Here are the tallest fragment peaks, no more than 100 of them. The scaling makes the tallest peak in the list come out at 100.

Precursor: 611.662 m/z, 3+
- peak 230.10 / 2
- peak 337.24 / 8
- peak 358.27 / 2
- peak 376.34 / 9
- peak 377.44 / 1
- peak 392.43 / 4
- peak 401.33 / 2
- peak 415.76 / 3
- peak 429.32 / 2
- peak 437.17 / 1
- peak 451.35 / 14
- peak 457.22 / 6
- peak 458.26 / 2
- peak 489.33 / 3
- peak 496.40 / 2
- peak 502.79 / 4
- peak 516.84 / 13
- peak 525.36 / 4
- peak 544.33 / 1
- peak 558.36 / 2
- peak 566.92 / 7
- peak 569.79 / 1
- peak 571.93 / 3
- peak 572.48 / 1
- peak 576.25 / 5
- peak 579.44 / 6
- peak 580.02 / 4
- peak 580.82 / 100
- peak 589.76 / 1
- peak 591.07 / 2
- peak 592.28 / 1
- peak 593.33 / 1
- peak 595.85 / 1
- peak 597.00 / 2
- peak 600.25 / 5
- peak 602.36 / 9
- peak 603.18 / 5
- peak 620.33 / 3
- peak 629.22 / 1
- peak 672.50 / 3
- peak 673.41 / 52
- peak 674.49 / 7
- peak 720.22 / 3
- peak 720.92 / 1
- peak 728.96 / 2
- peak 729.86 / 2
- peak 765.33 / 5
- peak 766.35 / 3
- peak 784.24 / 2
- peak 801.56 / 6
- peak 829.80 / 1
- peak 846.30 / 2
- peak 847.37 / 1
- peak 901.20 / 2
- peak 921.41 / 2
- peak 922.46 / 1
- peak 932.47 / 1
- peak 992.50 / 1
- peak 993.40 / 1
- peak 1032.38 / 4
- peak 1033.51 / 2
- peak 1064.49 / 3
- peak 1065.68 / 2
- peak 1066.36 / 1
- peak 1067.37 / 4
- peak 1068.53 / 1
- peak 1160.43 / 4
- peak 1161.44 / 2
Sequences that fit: {"[TMT6plex]-EHYGNAMQPSIK[TMT6plex]": 0.99}
Molecular formula: C75[13C]8H131N19[15N]2O23S
Theoretical neutral mass: 1831.9656 Da
Intensity explained: 66%
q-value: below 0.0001
Protein match: Phytanoyl-CoA hydroxylase-interacting protein-like (Phyhipl, Q8BGT8)
Protein positions: 199-210
Stretches of unproven order: E1-N5
Fragment matches: 376.34 y1+; 489.33 y2+; 576.25 y3+; 673.41 y4+; 337.24 y4++; 801.56 y5+; 401.33 y5++; 415.76 b5++; 901.20 b6+; 451.35 b6++; 1032.38 b7+; 516.84 b7++; 1160.43 b8+; 580.82 b8++; 620.33 b9-H2O++; 377.44 y1+ iso1; 674.49 y4+ iso1; 1033.51 b7+ iso1; 1161.44 b8+ iso1

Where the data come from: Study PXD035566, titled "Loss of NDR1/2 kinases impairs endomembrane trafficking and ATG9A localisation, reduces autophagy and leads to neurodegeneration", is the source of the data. Sample organism: Mus musculus. Recorded for this sample: strain: C57BL/6J background; material: hippocampus; time: postnatal day 20; extract: total proteome (phospho-enrichment flow-through), high-pH reversed-phase fraction; tmt mix: 5 control and 5 Ndr1/2 double knockout hippocampi; fraction: high-pH fraction 4. Peptides were generated by digestion with trypsin. The measurements used Orbitrap Eclipse as the mass spectrometer and CID for fragmentation. Fragments were measured at unit resolution, so match them within 0.5 m/z.